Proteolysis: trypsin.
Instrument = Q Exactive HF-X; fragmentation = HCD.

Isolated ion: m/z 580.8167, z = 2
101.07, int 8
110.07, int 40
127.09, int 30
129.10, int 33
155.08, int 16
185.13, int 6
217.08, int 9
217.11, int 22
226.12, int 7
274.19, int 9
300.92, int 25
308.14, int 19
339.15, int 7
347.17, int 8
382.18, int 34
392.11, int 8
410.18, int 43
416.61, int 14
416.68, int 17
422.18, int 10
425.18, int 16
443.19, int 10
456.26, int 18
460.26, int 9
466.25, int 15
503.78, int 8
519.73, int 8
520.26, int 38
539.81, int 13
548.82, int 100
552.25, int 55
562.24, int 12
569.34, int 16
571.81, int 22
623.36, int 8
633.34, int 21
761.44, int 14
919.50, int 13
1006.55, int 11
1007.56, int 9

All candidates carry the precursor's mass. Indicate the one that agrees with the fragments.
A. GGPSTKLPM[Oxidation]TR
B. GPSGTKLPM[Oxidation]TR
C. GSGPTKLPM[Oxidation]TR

Best fit: B
Compare the matched b and y ions: 3 for A, 8 for B and 3 for C.

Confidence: confident
Peak annotations: {"a2": 127.09, "b2": 155.08, "y4-CH4SO": 456.26, "y8^2": 460.26, "y9^2": 503.78, "y4": 520.26, "precursor-CH4SO^2": 548.82, "y5-CH4SO": 569.34, "precursor-H2O^2": 571.81, "b7-H2O": 623.36, "y5": 633.34, "y6": 761.44, "y8": 919.50, "y9": 1006.55}